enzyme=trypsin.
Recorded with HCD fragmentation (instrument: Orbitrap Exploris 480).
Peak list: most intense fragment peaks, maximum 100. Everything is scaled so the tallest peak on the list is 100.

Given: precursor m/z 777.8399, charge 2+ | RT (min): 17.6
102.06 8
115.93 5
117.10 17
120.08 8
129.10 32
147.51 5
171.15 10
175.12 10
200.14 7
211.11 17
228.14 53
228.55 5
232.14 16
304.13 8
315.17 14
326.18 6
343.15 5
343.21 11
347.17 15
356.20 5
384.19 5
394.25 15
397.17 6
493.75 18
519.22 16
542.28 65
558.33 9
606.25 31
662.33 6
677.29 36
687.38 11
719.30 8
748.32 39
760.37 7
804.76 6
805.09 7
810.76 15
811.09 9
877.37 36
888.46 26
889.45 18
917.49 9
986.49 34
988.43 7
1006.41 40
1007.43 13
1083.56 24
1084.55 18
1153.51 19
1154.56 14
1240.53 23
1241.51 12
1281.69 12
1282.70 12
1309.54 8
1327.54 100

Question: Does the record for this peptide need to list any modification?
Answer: No.

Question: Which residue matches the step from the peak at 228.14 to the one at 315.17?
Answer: It works out to 87.03, which fits serine (S) (residue mass 87.03).

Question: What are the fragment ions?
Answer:
175.12 → y1 +R
232.14 → y2 +G
347.17 → y3 +D
519.22 → y5 +GD
606.25 → y6 +S
677.29 → y7 +A
748.32 → y8 +A
877.37 → y9 +E
1006.41 → y10 +E
1240.53 → y12 +SF
1327.54 → y13 +S
228.14 → b2 +VQ
315.17 → b3 +S
1309.54 → y13-H2O
719.30 → y14-H2O²⁺
211.11 → b2-NH3
384.19 → b4-H2O
200.14 → a2
102.06 → E immonium
120.08 → F immonium

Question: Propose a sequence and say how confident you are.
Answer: VQSSFEEAASGDDGR (very strong, 99%)
Another precursor seems to contribute: VVFERQEPPAKPVEPEKPDAANVAEAPPSDESKPAR [z=5] - y3 343.21, y6 687.38, b7 888.46, y9 986.49, b11 1281.69